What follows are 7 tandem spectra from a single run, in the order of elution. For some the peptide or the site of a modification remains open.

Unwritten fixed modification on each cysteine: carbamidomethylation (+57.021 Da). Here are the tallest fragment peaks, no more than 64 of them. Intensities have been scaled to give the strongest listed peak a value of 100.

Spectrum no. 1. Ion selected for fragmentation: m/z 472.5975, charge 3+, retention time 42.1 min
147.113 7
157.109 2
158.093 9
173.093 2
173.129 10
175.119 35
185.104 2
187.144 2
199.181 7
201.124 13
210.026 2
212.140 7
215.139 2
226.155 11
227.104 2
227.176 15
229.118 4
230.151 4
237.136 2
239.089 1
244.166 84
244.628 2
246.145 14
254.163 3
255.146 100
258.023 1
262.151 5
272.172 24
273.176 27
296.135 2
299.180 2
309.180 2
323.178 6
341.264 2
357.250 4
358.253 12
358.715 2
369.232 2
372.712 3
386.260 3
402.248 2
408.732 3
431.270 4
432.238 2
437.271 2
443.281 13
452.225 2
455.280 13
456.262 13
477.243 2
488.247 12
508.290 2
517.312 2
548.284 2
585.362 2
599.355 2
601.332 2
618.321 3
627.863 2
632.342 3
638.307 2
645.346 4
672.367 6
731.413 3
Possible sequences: {"TGHLVHVAIPESR": "secure"}
Protein: Photosystem I P700 chlorophyll a apoprotein A2 (psaB, P09144)
Cleavage: one end was not made by the enzyme
Fragment assignments: y1-H2O = 157.109, y1-NH3 = 158.093, y1 = 175.119, y4++ = 244.628, y2 = 262.151, b3 = 296.135, b6++ = 323.178, b7++ = 372.712, y4 = 488.247, b5 = 508.290, y5 = 601.332, b6 = 645.346, y6 = 672.367

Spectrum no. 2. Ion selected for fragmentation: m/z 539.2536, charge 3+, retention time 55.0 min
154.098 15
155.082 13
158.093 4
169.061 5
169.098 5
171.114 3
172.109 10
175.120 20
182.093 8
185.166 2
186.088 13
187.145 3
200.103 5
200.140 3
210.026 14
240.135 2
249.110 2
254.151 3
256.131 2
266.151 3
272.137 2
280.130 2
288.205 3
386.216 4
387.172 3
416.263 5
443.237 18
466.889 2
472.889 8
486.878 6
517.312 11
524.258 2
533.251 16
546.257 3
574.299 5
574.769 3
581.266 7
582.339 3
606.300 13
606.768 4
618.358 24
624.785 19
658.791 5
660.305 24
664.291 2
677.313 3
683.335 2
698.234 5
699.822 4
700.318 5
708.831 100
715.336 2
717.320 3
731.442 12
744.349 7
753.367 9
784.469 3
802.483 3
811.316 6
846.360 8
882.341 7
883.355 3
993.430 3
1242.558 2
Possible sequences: {"QAPASSGIEFYGPNR and a sodium ion in place of a proton (+21.982 Da), position not fixed by the fragments": "probable"}
Protein: Chlorophyll a-b binding protein, chloroplastic (LhcII-1.3, Q93WL4)
Fragment assignments: int(GP) = 155.082, y1-NH3 = 158.093, int(AP) = 169.098, int(GI) = 171.114, a2 = 172.109, y1 = 175.120, b2-H2O = 182.093, b2 = 200.103, int(APA) = 240.135, int(PAS) = 256.131, y2-NH3 = 272.137, b3-NH3 = 280.130, y3 = 386.216, y4 = 443.237, y13+++ = 472.889, p-H2O+++ = 533.251, y10++ = 581.266, y5 = 606.300, y11++ = 624.785, y12++ = 660.305, y13-H2O++ = 699.822, y13-NH3++ = 700.318, y13++ = 708.831, y14++ = 744.349, y6 = 753.367, b9-NH3 = 846.360, b10-NH3 = 993.430

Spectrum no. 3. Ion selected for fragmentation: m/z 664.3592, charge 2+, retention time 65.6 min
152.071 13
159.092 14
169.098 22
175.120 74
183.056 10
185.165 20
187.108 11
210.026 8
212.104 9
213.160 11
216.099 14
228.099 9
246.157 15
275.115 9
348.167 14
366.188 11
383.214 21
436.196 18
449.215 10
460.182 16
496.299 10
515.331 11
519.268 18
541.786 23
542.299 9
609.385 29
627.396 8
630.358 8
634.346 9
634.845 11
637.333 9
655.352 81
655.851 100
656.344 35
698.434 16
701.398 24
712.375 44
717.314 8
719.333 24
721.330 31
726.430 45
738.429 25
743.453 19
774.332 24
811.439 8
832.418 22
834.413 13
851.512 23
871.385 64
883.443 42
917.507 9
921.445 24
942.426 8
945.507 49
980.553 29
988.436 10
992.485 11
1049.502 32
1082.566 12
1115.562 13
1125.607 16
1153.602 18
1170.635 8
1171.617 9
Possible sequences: {"(fo)-YRELELIHAR": "favoured"}
Fragment assignments: y1 = 175.120, y2 = 246.157, b2 = 348.167, y3-NH3 = 366.188, y3 = 383.214, a3 = 449.215, b3-NH3 = 460.182, y4 = 496.299, b8++ = 541.786, y5 = 609.385, p-H2O++ = 655.352, p-NH3++ = 655.851, b5 = 719.333, y6 = 738.429, b6 = 832.418, y7 = 851.512, a7 = 917.507, b7 = 945.507, y8 = 980.553, b8 = 1082.566, a9 = 1125.607, b9 = 1153.602

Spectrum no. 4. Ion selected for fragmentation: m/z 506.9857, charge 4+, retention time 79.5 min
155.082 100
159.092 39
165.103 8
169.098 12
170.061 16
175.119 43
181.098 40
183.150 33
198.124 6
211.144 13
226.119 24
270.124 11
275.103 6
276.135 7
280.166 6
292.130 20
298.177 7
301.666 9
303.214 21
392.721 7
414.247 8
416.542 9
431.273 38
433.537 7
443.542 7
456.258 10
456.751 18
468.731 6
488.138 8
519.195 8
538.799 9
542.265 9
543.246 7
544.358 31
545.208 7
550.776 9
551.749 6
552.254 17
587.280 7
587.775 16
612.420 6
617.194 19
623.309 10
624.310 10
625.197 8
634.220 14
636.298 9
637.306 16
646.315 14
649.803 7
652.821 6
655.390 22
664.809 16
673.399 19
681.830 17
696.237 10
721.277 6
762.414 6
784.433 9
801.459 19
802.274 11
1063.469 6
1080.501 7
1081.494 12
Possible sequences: {"YQWDQGFFQQEIQKR and an aluminium ion in place of three protons (+23.958 Da), position not fixed by the fragments": "probable"}
Protein: Photosystem II CP47 reaction center protein (psbB, P37255)
Fragment assignments: imm W = 159.092, y1 = 175.119, b2-NH3 = 275.103, b2 = 292.130, y2 = 303.214, y6-NH3++ = 392.721, y3-NH3 = 414.247, y3 = 431.273, y7-H2O++ = 456.258, y7-NH3++ = 456.751, y8++ = 538.799, y4 = 544.358, b4 = 617.194, y5-H2O = 655.390, y5 = 673.399, y6-NH3 = 784.433, y6 = 801.459, b6 = 802.274

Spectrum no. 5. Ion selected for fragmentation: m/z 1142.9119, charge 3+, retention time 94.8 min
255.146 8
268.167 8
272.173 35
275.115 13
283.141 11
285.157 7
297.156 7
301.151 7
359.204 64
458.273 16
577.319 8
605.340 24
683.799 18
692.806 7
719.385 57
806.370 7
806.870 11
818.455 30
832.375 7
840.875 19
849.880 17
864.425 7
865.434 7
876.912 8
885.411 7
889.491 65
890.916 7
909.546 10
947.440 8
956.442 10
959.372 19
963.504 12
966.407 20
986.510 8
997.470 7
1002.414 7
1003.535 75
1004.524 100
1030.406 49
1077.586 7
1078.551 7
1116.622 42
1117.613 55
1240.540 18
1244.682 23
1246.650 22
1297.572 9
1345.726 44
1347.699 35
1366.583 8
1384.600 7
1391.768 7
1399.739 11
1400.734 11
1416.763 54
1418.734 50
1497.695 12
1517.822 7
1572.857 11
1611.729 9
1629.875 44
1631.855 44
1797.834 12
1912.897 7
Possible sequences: {"RAAEYM(ox)THAPLGSLNSVGGVATE(-h2o)INAVNFVSPR": "outside chance", "RAAEYM(ox)THAPLGSLNSVGGVAT(-h2o)EINAVNFVSPR": "outside chance", "RAAE(-h2o)YM(ox)THAPLGSLNSVGGVATEINAVNFVSPR": "outside chance"}
Fragment assignments for the leading candidate: y2-NH3 = 255.146, int(PLG) = 268.167, y2 = 272.173, int(NSV-H2O) = 283.141, int(NAV) = 285.157, int(NSV) = 301.151, y3 = 359.204, y4 = 458.273, y5 = 605.340, y6 = 719.385, y7 = 818.455, y8 = 889.491, y9-NH3 = 986.510, y9 = 1003.535, y10 = 1116.622, y13 = 1399.739, y13 M+1 = 1400.734, y28++ = 1418.734

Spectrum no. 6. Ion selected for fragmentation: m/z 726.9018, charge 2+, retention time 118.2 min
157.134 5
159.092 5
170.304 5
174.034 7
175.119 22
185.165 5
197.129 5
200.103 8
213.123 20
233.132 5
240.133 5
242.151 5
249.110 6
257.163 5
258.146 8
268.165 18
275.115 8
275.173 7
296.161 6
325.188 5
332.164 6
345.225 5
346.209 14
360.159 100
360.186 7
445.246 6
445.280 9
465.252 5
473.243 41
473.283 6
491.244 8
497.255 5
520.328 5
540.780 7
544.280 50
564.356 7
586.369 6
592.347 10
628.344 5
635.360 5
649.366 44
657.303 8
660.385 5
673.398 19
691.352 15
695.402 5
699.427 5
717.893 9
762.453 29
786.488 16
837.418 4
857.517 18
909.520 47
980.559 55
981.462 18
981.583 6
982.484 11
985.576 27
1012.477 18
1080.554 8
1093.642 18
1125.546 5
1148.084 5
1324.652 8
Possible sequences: {"(fo)-LAM(ox)LAFLGFVAQK": "probable"}
Protein: Chlorophyll a-b binding protein, chloroplastic (LhcI-4, Q75VY7)
Fragment assignments: int(AQ) = 200.103, b2 = 213.123, y2-H2O = 257.163, y2-NH3 = 258.146, y2 = 275.173, b3-CH4SO = 296.161, y6++ = 325.188, a3 = 332.164, y3 = 346.209, b3 = 360.159, a4 = 445.246, y4 = 445.280, int(FLGF) = 465.252, b4 = 473.243, b5 = 544.280, y5 = 592.347, y6 = 649.366, b6 = 691.352, p-H2O++ = 717.893, y7 = 762.453, y8 = 909.520, y9 = 980.559, y10 = 1093.642

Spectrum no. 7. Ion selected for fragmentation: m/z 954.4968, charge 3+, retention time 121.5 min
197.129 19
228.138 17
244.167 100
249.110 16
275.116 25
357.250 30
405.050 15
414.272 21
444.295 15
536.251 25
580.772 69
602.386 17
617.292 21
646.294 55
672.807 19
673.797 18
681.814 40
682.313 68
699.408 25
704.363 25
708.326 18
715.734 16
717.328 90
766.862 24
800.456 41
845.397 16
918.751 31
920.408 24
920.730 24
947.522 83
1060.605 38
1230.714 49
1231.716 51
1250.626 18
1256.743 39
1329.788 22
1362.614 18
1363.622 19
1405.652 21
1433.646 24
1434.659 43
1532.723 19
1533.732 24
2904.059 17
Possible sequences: {"EAELTNGRW(diox)AMAAVVGILFTDAVGLPK": "favoured"}
Fragment assignments: y2 = 244.167, y3 = 357.250, y4 = 414.272, b9-H2O++ = 536.251, b10++ = 580.772, b11++ = 646.294, b12-H2O++ = 672.807, b12++ = 681.814, y7 = 699.408, b13-H2O++ = 708.326, b13++ = 717.328, b14++ = 766.862, y8 = 800.456, y9 = 947.522, y10 = 1060.605, y12 = 1230.714, y12 M+1 = 1231.716, y13 = 1329.788, b12 = 1362.614, b12 M+1 = 1363.622, a13 = 1405.652, b13 = 1433.646, b14 = 1532.723, b14 M+1 = 1533.732

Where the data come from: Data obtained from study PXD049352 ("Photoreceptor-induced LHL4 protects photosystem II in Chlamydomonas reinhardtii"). In terms of species, the sample is from Chlamydomonas reinhardtii. The protease used was trypsin. Instrument of acquisition: Orbitrap Exploris 480.